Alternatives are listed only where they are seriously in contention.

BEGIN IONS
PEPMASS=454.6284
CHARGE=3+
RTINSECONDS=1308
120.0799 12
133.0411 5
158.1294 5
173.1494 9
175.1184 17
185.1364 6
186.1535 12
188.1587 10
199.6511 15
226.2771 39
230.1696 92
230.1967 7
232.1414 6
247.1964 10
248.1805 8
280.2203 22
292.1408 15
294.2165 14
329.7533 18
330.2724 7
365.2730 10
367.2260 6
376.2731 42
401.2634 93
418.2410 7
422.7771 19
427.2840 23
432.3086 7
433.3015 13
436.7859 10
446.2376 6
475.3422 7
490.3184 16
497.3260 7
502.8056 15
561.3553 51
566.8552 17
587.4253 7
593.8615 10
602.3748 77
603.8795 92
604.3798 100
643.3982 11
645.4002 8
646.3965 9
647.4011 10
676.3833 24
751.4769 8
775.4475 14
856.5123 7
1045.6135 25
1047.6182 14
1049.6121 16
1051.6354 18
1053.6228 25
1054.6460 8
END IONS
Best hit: [+229.1629]-K[+229.1629]VDAGGK[+229.1629] (99%)
Modified residues: a TMT 6/10/11-plex tag on the N-terminus, a TMT 6/10/11-plex tag on K1 and a TMT 6/10/11-plex tag on K7
Elemental formula: C52[13C]12H111N12[15N]3O16
Calculated monoisotopic mass: 1360.8647 Da
Cleavages seen: 6 of 6
Protein match: Large ribosomal subunit protein eL6 (RPL6, Q02878)
Position in protein: 20-26
Species: Homo sapiens
Measured neutral mass: 1360.863 Da
Peak annotations:
376.2731 → y(1)+
433.3015 → y(2)+
490.3184 → y(3)+
561.3553 → y(4)+
676.3833 → y(5)+
775.4475 → y(6)+
587.4253 → b(1)+
294.2165 → b(1)++
401.2634 → b(3)++
436.7859 → b(4)++
230.1696 → tag ion

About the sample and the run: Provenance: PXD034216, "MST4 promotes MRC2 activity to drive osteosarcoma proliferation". organism=Homo sapiens. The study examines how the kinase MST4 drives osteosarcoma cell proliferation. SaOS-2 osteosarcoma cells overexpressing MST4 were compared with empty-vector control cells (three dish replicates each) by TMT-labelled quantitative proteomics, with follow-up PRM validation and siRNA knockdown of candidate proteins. Sample conditions: strain: SaOS-2; material: osteosarcoma cells; tmt mix: MST4 overexpression and empty vector control, three replicates each. Proteolysis: trypsin. The instrument was Orbitrap Fusion, and the fragmentation method was HCD.